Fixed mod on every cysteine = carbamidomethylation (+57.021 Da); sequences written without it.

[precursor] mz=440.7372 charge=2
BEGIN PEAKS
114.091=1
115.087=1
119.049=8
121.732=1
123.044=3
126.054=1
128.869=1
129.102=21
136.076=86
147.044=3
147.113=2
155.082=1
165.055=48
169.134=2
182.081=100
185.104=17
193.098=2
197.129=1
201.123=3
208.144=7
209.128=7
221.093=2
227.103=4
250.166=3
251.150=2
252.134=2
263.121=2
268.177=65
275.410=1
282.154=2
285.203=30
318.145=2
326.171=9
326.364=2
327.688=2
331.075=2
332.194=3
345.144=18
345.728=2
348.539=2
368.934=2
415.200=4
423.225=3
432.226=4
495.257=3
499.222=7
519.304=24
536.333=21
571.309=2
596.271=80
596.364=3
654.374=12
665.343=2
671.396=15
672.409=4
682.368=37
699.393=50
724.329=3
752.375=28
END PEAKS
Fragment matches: 182.081: y1, 345.144: y2, 499.222: y4, 596.271: y5, 752.375: y6, 285.203: b2, 536.333: b5, 699.393: b6, 268.177: b2-NH3, 519.304: b5-NH3, 682.368: b6-NH3, 671.396: a6, 432.226: p-NH3 2+, 155.082: internal-PG, 193.098: internal-GY-CO, 221.093: internal-GY, 252.134: internal-PPG, 318.145: internal-PGY, 415.200: internal-PPGY, 136.076: Imm-Y
Suggested sequence: KRPPGYY, 95%
Modifications: none | Chemical formula: C42H61N11O10 | Monoisotopic mass: 879.4603 Da | Intensity explained: 74% | Cleavages seen: 5 of 6

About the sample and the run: The sample originates from Homo sapiens. Note that fragmentation was by HCD.